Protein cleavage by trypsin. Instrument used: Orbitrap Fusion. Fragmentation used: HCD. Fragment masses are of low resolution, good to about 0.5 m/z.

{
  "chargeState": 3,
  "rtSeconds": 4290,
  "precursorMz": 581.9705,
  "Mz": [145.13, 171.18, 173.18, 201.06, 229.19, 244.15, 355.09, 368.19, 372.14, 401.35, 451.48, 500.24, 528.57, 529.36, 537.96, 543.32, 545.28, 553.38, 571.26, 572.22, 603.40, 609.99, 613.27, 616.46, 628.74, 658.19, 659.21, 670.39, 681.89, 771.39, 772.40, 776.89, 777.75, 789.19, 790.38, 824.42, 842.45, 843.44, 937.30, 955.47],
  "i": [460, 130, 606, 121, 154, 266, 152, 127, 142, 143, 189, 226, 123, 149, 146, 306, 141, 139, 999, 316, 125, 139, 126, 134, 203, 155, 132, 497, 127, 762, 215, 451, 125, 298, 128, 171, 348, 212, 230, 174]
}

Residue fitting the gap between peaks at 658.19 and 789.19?
The spacing comes out at 131.00. That corresponds to methionine (M), residue mass 131.04.

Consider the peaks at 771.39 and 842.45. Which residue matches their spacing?
It works out to 71.06, which fits alanine (A) (residue mass 71.04).

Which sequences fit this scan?
TAVEAGEMLATVAQQPK, probability 0.99

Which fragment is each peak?
ion	m/z
y5	571.26
y7	771.39
b2	173.18
y6	670.39
a2	145.13
y8	842.45
y5 13C	572.22
b8	789.19
y2	244.15
y4	500.24
y7 13C	772.40
y8 13C	843.44
y9 or b10-H2O	955.47
y8-H2O	824.42
b7	658.19
b11++	537.96
y3	372.14
y5-H2O	553.38
b8 13C	790.38

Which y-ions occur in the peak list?
y2, y3, y4, y5, y6, y7 and y8.

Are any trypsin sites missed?
There are none.